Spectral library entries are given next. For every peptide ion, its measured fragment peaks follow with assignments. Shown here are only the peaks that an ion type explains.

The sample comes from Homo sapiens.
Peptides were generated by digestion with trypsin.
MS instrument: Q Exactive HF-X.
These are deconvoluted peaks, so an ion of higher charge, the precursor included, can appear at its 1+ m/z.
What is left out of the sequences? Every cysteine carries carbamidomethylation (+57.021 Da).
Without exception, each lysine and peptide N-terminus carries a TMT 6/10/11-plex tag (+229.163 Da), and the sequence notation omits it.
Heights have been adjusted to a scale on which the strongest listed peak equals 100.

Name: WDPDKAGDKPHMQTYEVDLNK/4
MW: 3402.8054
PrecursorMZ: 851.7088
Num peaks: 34
101.071 9 Q immonium
230.171 100 whole tag
376.276 20 y1
388.255 5 a1
416.250 12 b1
490.319 24 y2
531.277 89 b2
603.404 34 y3
718.431 26 y4
743.358 20 b4
817.500 15 y5
946.544 10 y6
1100.617 5 b5
1109.606 8 y7
1210.654 8 y8
1338.713 5 y9
1343.702 34 b8
1469.750 5 y10
1700.959 11 b9
1907.077 14 a11
1935.073 34 b11
2061.123 10 y13
2194.171 21 b13
2277.210 14 b14-H2O
2295.222 7 b14
2430.289 9 a15
2440.278 8 b15-H2O
2458.286 7 b15
2587.328 21 b16
2661.466 12 y17
2801.419 17 b18
2856.538 5 y19-NH3
2873.550 29 y19
3403.822 28 prec
Conf.: 0.99

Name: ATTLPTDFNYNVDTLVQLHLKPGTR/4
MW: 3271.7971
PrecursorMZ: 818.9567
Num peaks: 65
101.071 3 Q immonium
110.071 8 H immonium
120.081 50 F immonium
136.076 36 Y immonium
171.113 6 internal PT-CO
175.119 8 y1
181.098 6 internal PT-H2O
186.124 5 internal NV-CO
187.144 3 internal TL-CO
199.108 5 internal PT
214.119 4 internal NV
215.140 5 internal TL
217.082 4 internal TD
228.135 4 internal VQ
230.171 31 whole tag
250.119 7 internal NY-CO
262.119 7 internal FN
278.114 12 internal NY
296.125 21 internal PTD-H2O
301.208 7 b1
312.156 7 internal DTL-H2O
314.137 31 internal PTD
330.167 5 internal DTL
377.146 2 internal DFN
392.158 2 internal NYN
402.256 11 b2
413.215 4 y4-NH3
429.235 4 internal VDTL
430.195 3 internal NVDT
430.242 35 y4
461.204 3 internal PTDF
471.351 2 internal LK
475.309 5 a3
485.294 12 b3-H2O
503.304 55 b3
575.249 7 internal PTDFN
588.394 18 a4
598.378 14 b4-H2O
608.410 2 internal HLK
616.388 100 b4
770.471 3 y5-NH3
787.500 13 y5
814.489 7 b6
900.585 14 y6
911.508 4 b7-H2O
929.517 42 b7
1020.619 2 y7-NH3
1037.645 30 y7
1076.587 7 b8
1150.728 19 y8
1190.627 9 b9
1261.765 7 y9-NH3
1278.787 29 y9
1353.692 7 b10
1377.856 26 y10
1490.941 10 y11
1591.989 23 y12
1689.005 3 y13-H2O
1707.016 33 y13
1806.085 14 y14
1903.103 4 y15-NH3
1920.128 15 y15
2066.169 2 y16-NH3
2083.192 6 y16
2197.239 3 y17
Conf.: 0.99

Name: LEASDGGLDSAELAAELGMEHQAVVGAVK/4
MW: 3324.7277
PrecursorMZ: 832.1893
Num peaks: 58
101.071 10 Q immonium
102.055 13 E immonium
110.072 42 H immonium
143.082 6 internal AA
143.118 8 internal GL-CO
157.098 7 internal VG
159.077 10 internal AS
171.113 7 internal GL
185.056 7 internal SD-H2O
185.129 6 internal LA
201.088 23 internal EA
201.124 5 internal LD-CO
203.067 8 internal SD
215.140 8 internal EL-CO
228.135 9 internal GGL
229.119 9 internal LD
230.171 73 whole tag
243.135 8 internal EL
266.126 14 internal HQ
288.120 13 internal EAS
314.172 8 internal AEL
337.164 6 internal HQA
343.162 10 internal DGGL
343.256 9 b1
376.277 94 y1
385.209 5 internal AELA
403.147 5 internal EASD
455.173 5 internal GMEH
472.299 18 b2
475.346 45 y2
543.337 19 b3
546.384 23 y3
603.405 92 y4
630.367 16 b4
702.474 53 y5
745.397 34 b5
801.543 17 y6
802.418 25 b6
841.429 14 b7-H2O
859.440 100 b7
872.581 23 y7
944.530 9 a8
972.524 49 b8
1000.641 12 y8
1069.541 11 b9-H2O
1087.552 37 b9
1137.698 12 y9
1156.573 25 b10-H2O
1174.584 33 b10
1245.620 12 b11
1356.656 9 b12-H2O
1374.664 31 b12
1454.807 10 y12
1567.894 7 y13
1767.971 10 y15
1839.007 10 y16
2454.179 5 b22
2525.215 6 b23
Conf.: 0.99

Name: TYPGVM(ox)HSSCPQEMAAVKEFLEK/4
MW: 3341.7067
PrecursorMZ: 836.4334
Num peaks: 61
101.071 9 Q immonium
102.055 6 E immonium
110.072 88 H immonium
120.081 17 F immonium
133.043 10 C(cam) immonium
136.076 12 Y immonium
155.082 3 internal PG
198.124 5 internal PQ-CO
225.099 9 internal HS
226.119 19 internal PQ
230.171 84 whole tag
258.109 3 internal QE
285.102 3 internal M(ox)H
303.224 4 a1
331.219 16 b1
355.162 17 internal PQE
376.277 32 y1
466.288 8 a2
486.202 5 internal PQEM
494.283 32 b2
505.319 13 y2
618.404 11 y3
648.357 34 b4
719.432 29 a5
747.426 53 b5
765.474 15 y4
830.464 39 b6-CH4SO
894.462 30 b6
894.518 8 y5
967.523 23 b7-CH4SO
1003.526 6 a7
1031.520 14 b7
1054.555 20 b8-CH4SO
1090.559 11 a8
1100.543 9 b8-H2O
1118.553 17 b8
1141.589 6 b9-CH4SO
1187.576 11 b9-H2O
1205.588 3 b9
1251.776 25 y6
1301.615 10 b10-CH4SO
1337.621 9 a10
1347.604 7 b10-H2O
1350.845 15 y7
1365.615 6 b10
1421.882 26 y8
1492.919 22 y9
1526.730 4 b12-CH4SO
1623.961 30 y10
1655.773 4 b13-CH4SO
1753.004 30 y11
1864.036 7 y12-NH3
1881.062 13 y12
1960.107 4 y13-H2O
1978.115 100 y13
2138.143 16 y14
2225.177 24 y15
2294.182 6 y16-H2O
2312.211 21 y16
2449.263 12 y17
2785.447 4 y21-CH4SO
Conf.: 0.99

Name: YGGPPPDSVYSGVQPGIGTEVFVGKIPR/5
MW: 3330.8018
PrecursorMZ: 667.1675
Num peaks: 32
101.071 17 Q immonium
102.055 8 E immonium
120.081 48 F immonium
136.076 85 Y immonium
175.120 12 y1
212.104 4 internal GGP
228.135 4 internal GIG
230.171 61 whole tag
244.130 4 internal SGV
272.173 9 y2
300.121 6 internal PDS
310.141 8 internal PPD
450.257 4 b2
479.284 4 a3
507.278 100 b3
604.331 39 b4
701.383 14 b5
799.540 11 y5
898.610 4 y6
913.464 11 b7
982.486 20 b8-H2O
1000.498 20 b8
1045.675 15 y7
1081.559 4 b9-H2O
1099.567 8 b9
1144.744 14 y8
1273.788 8 y9
1374.837 7 y10
1431.857 42 y11
1681.007 7 y14-H2O
1699.017 63 y14
1810.052 9 y15-NH3
Conf.: 0.99